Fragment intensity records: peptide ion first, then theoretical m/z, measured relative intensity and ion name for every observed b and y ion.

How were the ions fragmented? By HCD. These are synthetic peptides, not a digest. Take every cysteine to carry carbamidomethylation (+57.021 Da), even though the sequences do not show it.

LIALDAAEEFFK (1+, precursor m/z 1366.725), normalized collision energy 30
  <227.175, 430> = b(2)
  <294.181, 530> = y(2)
  <298.213, 1000> = b(3)
  <411.297, 300> = b(4)
  <441.250, 530> = y(3)
  <570.292, 720> = y(4)
  <597.361, 410> = b(6)
  <699.335, 460> = y(5)
  <770.372, 470> = y(6)
  <841.409, 730> = y(7)

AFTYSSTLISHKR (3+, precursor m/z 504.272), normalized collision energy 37
  <175.119, 420> = y(1)
  <219.113, 370> = b(2)
  <220.640, 40> = y(3)++
  <264.156, 60> = y(4)++
  <303.214, 120> = y(2)
  <320.160, 70> = b(3)
  <320.698, 60> = y(5)++
  <377.240, 60> = y(6)++
  <427.764, 90> = y(7)++
  <440.273, 190> = y(3)
  <471.280, 160> = y(8)++
  <514.796, 260> = y(9)++
  <527.305, 1000> = y(4)
  <596.328, 100> = y(10)++
  <640.389, 780> = y(5)
  <646.852, 90> = y(11)++
  <753.473, 400> = y(6)
  <854.521, 270> = y(7)
  <941.553, 320> = y(8)
  <1028.585, 670> = y(9)
  <1191.648, 40> = y(10)

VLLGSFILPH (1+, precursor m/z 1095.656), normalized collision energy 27
  <156.077, 210> = y(1)
  <213.160, 30> = b(2)
  <253.130, 750> = y(2)
  <326.244, 40> = b(3)
  <366.214, 370> = y(3)
  <383.265, 30> = b(4)
  <470.297, 50> = b(5)
  <479.298, 120> = y(4)
  <617.366, 680> = b(6)
  <626.366, 50> = y(5)
  <713.398, 30> = y(6)
  <730.450, 1000> = b(7)
  <770.420, 60> = y(7)
  <843.534, 560> = b(8)
  <883.504, 70> = y(8)
  <940.587, 30> = b(9)
  <996.588, 10> = y(9)

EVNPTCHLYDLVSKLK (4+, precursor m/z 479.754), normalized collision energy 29
  <147.113, 140> = y(1)
  <229.118, 100> = b(2)
  <238.166, 20> = y(4)++
  <260.197, 110> = y(2)
  <287.700, 40> = y(5)++
  <343.161, 20> = b(3)
  <344.242, 60> = y(6)++
  <360.222, 10> = y(9)+++
  <388.292, 30> = y(3)
  <401.755, 30> = y(7)++
  <459.252, 40> = y(11)+++
  <475.324, 480> = y(4)
  <483.287, 70> = y(8)++
  <492.934, 70> = y(12)+++
  <525.285, 1000> = y(13)+++
  <539.829, 60> = y(9)++
  <563.299, 110> = y(14)+++
  <574.392, 300> = y(5)
  <608.358, 80> = y(10)++
  <687.476, 110> = y(6)
  <688.374, 140> = y(11)++
  <738.898, 190> = y(12)++
  <787.424, 110> = y(13)++
  <802.503, 190> = y(7)
  <965.567, 100> = y(8)
  <1078.651, 20> = y(9)

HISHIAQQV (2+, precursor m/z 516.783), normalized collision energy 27
  <118.086, 30> = y(1)
  <246.145, 230> = y(2)
  <251.150, 140> = b(2)
  <294.666, 60> = b(5)++
  <330.185, 80> = b(6)++
  <338.182, 80> = b(3)
  <374.203, 70> = y(3)
  <394.214, 420> = b(7)++
  <445.241, 60> = y(4)
  <458.243, 1000> = b(8)++
  <475.241, 160> = b(4)
  <558.325, 20> = y(5)
  <588.325, 280> = b(5)
  <659.362, 340> = b(6)
  <695.383, 10> = y(6)
  <782.416, 140> = y(7)
  <787.421, 450> = b(7)
  <895.500, 50> = y(8)
  <915.480, 50> = b(8)

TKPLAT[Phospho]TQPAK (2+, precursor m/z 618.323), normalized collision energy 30
  <147.113, 70> = y(1)
  <218.150, 10> = y(2)
  <230.150, 490> = b(2)
  <315.203, 200> = y(3)
  <443.261, 40> = y(4)
  <503.752, 1000> = y(9)++
  <544.309, 120> = y(5)
  <567.800, 50> = y(10)++
  <725.323, 30> = y(6)
  <796.360, 90> = y(7)
  <921.444, 30> = b(8)
  <1006.497, 960> = y(9)

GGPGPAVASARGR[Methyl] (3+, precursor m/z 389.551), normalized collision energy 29
  <115.050, 20> = b(2)
  <189.135, 70> = y(1)
  <212.103, 50> = b(3)
  <246.156, 10> = y(2)
  <269.124, 80> = b(4)
  <316.185, 50> = y(6)++
  <365.720, 130> = y(7)++
  <401.238, 190> = y(8)++
  <449.764, 940> = y(9)++
  <478.275, 1000> = y(10)++
  <526.802, 150> = y(11)++
  <560.326, 20> = y(5)
  <631.363, 50> = y(6)

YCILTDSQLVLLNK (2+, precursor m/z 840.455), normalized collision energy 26
  <147.113, 50> = y(1)
  <261.156, 270> = y(2)
  <324.101, 1000> = b(2)
  <374.240, 260> = y(3)
  <437.185, 720> = b(3)
  <487.324, 490> = y(4)
  <550.269, 160> = b(4)
  <586.392, 140> = y(5)
  <651.317, 50> = b(5)
  <678.909, 20> = y(12)++
  <699.476, 90> = y(6)
  <758.924, 50> = y(13)++
  <766.344, 40> = b(6)
  <827.535, 60> = y(7)
  <914.567, 170> = y(8)
  <981.435, 40> = b(8)
  <1029.594, 350> = y(9)
  <1094.519, 80> = b(9)
  <1130.642, 780> = y(10)
  <1193.587, 110> = b(10)
  <1243.726, 680> = y(11)
  <1306.671, 60> = b(11)
  <1356.810, 460> = y(12)
  <1419.755, 20> = b(12)